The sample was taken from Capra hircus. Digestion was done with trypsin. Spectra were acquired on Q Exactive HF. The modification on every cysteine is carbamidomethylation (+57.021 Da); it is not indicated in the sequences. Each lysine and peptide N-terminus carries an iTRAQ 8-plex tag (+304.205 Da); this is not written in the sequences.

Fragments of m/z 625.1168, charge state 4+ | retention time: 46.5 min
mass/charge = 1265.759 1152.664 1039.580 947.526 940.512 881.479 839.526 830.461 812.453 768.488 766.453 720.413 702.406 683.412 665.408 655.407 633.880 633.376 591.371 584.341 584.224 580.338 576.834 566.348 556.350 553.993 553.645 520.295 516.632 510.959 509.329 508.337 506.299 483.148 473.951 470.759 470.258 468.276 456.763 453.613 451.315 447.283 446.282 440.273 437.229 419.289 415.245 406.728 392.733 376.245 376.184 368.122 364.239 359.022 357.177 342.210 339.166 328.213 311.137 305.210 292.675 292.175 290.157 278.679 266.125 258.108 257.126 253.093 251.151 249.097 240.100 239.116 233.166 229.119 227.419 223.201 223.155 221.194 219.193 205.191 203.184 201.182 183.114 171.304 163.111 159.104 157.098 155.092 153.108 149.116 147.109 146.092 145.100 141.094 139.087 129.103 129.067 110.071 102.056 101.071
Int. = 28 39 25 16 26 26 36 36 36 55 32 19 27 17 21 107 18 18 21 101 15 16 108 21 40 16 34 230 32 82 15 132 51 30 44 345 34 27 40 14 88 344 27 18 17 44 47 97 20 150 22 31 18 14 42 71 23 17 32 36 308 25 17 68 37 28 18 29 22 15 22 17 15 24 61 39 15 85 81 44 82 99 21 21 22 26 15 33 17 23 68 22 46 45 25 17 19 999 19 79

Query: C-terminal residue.
K (lysine).

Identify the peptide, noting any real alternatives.
AAHVEQVLLHQQALFGK (0.99)

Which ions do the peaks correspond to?
101.07 = immonium Q | 102.06 = immonium E | 110.07 = immonium H | 223.16 = internal-LH-CO | 229.12 = internal-VE | 251.15 = internal-LH | 258.11 = internal-EQ | 266.13 = internal-HQ | 292.68 = b(3) 2+ | 305.21 = cleaved tag | 339.17 = internal-VEQ-H2O | 342.21 = b(4) 2+ | 357.18 = internal-VEQ | 376.25 = b(1) | 406.73 = b(5) 2+ | 419.29 = a(2) | 447.28 = b(2) | 451.32 = y(1) | 468.28 = b(10) 3+ | 470.26 = internal-EQVL | 470.76 = b(6) 2+ | 508.34 = y(2) | 510.96 = b(11) 3+ | 520.30 = b(7) 2+ | 553.65 = b(12) 3+ | 556.35 = a(3) | 576.83 = b(8) 2+ | 584.34 = b(3) | 633.38 = b(9) 2+ | 633.88 = b(9) 2+ M+1 | 655.41 = y(3) | 683.41 = b(4) | 768.49 = y(4) | 812.45 = b(5) | 839.53 = y(5) | 940.51 = b(6) | 1039.58 = b(7) | 1152.66 = b(8)

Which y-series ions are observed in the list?
y1, y2, y3, y4 and y5.

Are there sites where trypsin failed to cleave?
Zero missed sites.

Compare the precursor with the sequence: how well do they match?
Calculation gives m/z 625.1179, hence an error of -1.8 ppm.